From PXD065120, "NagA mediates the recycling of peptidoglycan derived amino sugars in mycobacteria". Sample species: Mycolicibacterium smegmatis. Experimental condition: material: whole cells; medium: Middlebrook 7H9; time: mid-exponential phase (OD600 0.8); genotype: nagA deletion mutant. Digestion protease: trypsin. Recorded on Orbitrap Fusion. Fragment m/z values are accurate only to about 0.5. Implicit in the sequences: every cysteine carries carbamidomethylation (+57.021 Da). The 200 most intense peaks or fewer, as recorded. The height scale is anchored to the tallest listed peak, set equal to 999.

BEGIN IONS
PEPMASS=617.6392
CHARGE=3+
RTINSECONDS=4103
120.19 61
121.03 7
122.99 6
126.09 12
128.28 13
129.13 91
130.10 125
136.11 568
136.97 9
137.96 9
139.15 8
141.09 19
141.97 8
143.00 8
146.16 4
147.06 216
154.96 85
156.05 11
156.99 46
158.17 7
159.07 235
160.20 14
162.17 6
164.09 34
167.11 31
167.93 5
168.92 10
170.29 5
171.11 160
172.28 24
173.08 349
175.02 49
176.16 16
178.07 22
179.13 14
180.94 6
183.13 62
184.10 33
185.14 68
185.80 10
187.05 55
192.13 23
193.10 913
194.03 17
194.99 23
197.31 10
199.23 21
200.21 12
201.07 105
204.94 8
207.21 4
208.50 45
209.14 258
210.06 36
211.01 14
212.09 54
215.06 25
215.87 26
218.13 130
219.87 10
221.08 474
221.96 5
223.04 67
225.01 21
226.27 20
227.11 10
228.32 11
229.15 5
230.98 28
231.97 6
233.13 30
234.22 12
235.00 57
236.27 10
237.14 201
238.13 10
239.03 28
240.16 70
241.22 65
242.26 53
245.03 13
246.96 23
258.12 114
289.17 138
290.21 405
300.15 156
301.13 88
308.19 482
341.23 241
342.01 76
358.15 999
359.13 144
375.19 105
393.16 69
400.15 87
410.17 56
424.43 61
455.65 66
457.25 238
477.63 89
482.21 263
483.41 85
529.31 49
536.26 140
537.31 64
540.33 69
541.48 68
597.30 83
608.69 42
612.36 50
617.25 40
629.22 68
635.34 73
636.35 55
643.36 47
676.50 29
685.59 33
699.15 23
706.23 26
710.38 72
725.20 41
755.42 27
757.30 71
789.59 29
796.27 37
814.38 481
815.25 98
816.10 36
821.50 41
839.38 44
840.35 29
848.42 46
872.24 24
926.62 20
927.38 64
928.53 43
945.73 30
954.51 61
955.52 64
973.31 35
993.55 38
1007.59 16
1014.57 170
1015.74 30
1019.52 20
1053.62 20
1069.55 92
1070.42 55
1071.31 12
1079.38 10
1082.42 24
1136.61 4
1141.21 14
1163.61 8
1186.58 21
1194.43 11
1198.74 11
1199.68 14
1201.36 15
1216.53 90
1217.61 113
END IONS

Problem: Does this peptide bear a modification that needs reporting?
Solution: Nope.

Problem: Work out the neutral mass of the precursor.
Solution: 1849.896 Da; that is (m/z − 1.00728) times 3.

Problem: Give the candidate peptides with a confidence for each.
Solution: HVALDVFDDELDHAVR, 0.99

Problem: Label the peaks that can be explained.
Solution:
imm(F): 120.19
b3 2+: 154.96
y3 2+: 173.08
y1: 175.02
a2: 209.14
b2: 237.14
b3-H2O: 290.21
b3: 308.19
y8 2+ or y12 3+: 477.63
y4: 482.21
y4 M+1: 483.41
b5: 536.26
b5 M+1: 537.31
y5: 597.30
b6: 635.34
y6: 710.38
y8: 954.51
y9: 1069.55
y9 M+1: 1070.42
y10: 1216.53

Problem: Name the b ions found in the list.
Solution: b2, b3, b5 and b6.

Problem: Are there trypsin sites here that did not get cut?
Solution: No missed cleavages.